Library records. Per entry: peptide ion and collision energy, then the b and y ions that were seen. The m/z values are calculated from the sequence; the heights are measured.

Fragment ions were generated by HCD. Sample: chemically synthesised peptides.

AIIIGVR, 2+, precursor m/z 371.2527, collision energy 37
175.119|63 (y1)
185.128|37 (b2)
274.187|4 (y2)
298.213|2 (b3)
331.209|64 (y3)
444.293|91 (y4)
557.377|100 (y5)
670.461|2 (y6)

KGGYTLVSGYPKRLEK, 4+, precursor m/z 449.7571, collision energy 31
136.074|37 (imm. Y)
147.113|8 (y1)
243.145|1 (b3)
359.873|5 (y9+++)
360.208|3 (b7++)
385.748|31 (y6++)
389.239|1 (y3)
392.896|1 (y10+++)
403.724|1 (b8++)
406.208|9 (b4)
467.279|8 (y7++)
495.790|18 (y8++)
507.256|32 (b5)
539.306|100 (y9++)
545.341|3 (y4)
588.840|41 (y10++)
620.340|35 (b6)
645.382|3 (y11++)
673.436|2 (y5)
719.409|2 (b7)
770.488|24 (y6)
990.573|2 (y8)
1077.605|2 (y9)

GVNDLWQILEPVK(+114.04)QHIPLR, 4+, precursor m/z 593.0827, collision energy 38
157.097|12 (b2)
175.119|22 (y1)
271.140|11 (b3)
385.256|83 (y3)
386.167|4 (b4)
498.340|21 (y4)
499.251|6 (b5)
503.301|13 (y7++)
552.835|4 (y8++)
601.362|100 (y9++)
635.399|18 (y5)
665.883|10 (y10++)
685.330|6 (b6)
722.425|20 (y11++)
763.457|23 (y6)
778.967|8 (y12++)
813.389|5 (b7)
936.036|4 (y14++)
1005.595|16 (y7)
1201.716|28 (y9)
1330.759|7 (y10)

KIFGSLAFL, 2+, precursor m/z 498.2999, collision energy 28
132.102|47 (y1)
242.186|2 (b2)
279.170|51 (y2)
323.700|2 (b6++)
350.207|2 (y3)
359.218|4 (b7++)
389.255|3 (b3)
533.308|4 (b5)
646.392|19 (b6)
717.429|100 (b7)
754.413|2 (y7)
864.498|44 (b8)

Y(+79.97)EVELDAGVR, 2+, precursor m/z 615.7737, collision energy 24
175.119|9 (y1)
274.187|2 (y2)
331.209|14 (y3)
373.080|100 (b2)
402.246|19 (y4)
429.738|5 (y8++)
472.148|30 (b3)
517.273|52 (y5)
601.191|22 (b4)
630.357|62 (y6)
714.275|9 (b5)
759.400|100 (y7)
829.302|3 (b6)
858.468|73 (y8)
987.511|3 (y9)
1056.429|1 (b9)

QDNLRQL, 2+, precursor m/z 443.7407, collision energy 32
132.102|19 (y1)
244.093|31 (b2)
260.160|7 (y2)
314.164|10 (b5++)
358.136|6 (b3)
378.193|100 (b6++)
416.262|96 (y3)
529.346|53 (y4)
627.321|22 (b5)
643.389|100 (y5)
755.379|4 (b6)
758.416|73 (y6)

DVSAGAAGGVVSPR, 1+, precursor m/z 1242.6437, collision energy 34
175.119|9 (y1)
215.103|3 (b2)
272.172|26 (y2)
302.135|2 (b3)
359.204|12 (y3)
373.172|1 (b4)
430.193|8 (b5)
458.272|7 (y4)
501.230|14 (b6)
557.341|2 (y5)
572.267|10 (b7)
614.362|5 (y6)
629.289|5 (b8)
671.383|8 (y7)
686.310|24 (b9)
742.421|5 (y8)
785.379|16 (b10)
813.458|4 (y9)
870.479|5 (y10)
884.447|6 (b11)
941.516|6 (y11)
971.479|4 (b12)
1028.548|4 (y12)
1127.617|100 (y13)

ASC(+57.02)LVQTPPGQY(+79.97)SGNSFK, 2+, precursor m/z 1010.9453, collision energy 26
319.107|7 (b3)
432.191|17 (b4)
531.260|16 (b5)
552.278|2 (y5)
631.266|15 (y11++)
639.310|2 (y6)
659.318|6 (b6)
745.819|1 (y13++)
760.366|24 (b7)
882.339|4 (y7)
1067.419|17 (y9)
1164.472|11 (y10)
1261.525|100 (y11)
1362.573|20 (y12)
1589.700|5 (y14)

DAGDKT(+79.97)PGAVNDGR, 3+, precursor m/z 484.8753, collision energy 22
187.071|20 (b2)
232.140|4 (y2)
244.093|2 (b3)
280.643|4 (y5++)
316.162|1 (y6++)
347.167|2 (y3)
359.120|1 (b4)
393.199|2 (y8++)
411.655|2 (b8++)
447.174|3 (b9++)
461.210|17 (y4)
547.753|8 (y10++)
560.279|11 (y5)
605.267|8 (y11++)
631.316|3 (y6)
633.777|100 (y12++)
668.229|1 (b6)
669.296|2 (y13++)
688.337|1 (y7)
785.390|4 (y8)
822.303|3 (b8)
893.340|4 (b9)

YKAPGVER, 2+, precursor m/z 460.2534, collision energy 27
175.119|3 (y1)
279.156|4 (y5++)
292.166|35 (b2)
314.674|2 (y6++)
363.203|25 (b3)
378.722|15 (y7++)
460.255|64 (b4)
557.304|86 (y5)
628.341|100 (y6)
756.436|3 (y7)